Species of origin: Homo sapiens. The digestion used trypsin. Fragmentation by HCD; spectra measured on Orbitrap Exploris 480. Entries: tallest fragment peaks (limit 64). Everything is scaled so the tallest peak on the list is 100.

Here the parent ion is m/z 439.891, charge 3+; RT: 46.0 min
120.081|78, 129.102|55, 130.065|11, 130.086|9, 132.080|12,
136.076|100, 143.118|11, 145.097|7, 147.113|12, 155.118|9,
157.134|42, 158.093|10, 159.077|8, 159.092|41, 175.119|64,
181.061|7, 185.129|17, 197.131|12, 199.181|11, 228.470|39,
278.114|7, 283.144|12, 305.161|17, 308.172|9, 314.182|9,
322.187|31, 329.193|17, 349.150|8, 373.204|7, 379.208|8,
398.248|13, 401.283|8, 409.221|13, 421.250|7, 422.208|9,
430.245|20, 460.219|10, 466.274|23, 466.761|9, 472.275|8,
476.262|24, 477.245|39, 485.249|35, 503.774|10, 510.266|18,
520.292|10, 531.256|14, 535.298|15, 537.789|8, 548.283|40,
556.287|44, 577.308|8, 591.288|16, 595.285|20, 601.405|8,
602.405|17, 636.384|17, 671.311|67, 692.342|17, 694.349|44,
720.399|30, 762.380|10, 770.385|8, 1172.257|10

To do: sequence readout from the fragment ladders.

Taking the precursor at m/z 439.891 with its charge of 3+, we get a neutral mass of 1316.651 Da.

Reading the y ions from the C-terminus, with water plus a proton (19.018) as the start:
y1 175.119: +156.101 = R
y2 322.187: +147.068 = F
y3 485.249: +163.062 = Y
y4 556.287: +71.038 = A
y5 671.311: +115.024 = D
y6 770.385: +99.074 = V
From the final y ion to the whole peptide (MH+): 547.27 = a gap that this step does not resolve

With a proton (1.007) as the starting point, the b ladder from the N-terminus reads:
b ion 314.182: +313.175 = a gap that this step does not resolve
b ion 477.245: +163.063 = Y
b ion 548.283: +71.038 = A
b ion 762.380: +214.097 = perhaps D + V (order unknown)

Result: [313.175]YAVDAYFR, incomplete where a mass is shown.

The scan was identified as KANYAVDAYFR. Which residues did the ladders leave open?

The gap of 313.175 is KAN, calculated 313.175.
The whole peptide comes to 1316.651 Da, against 1316.651 measured.

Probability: 0.99
Fragment annotation:
- F immonium, 120.08
- Y immonium, 136.08
- y1-NH3, 158.09
- y1, 175.12
- int. NY, 278.11
- y2-NH3, 305.16
- b3, 314.18
- y2, 322.19
- int. ANY, 349.15
- b4-NH3, 460.22
- b4, 477.25
- y3, 485.25
- b5-NH3, 531.26
- b5, 548.28
- y4, 556.29
- y10++, 595.29
- y5, 671.31
- b7, 762.38
- y6, 770.39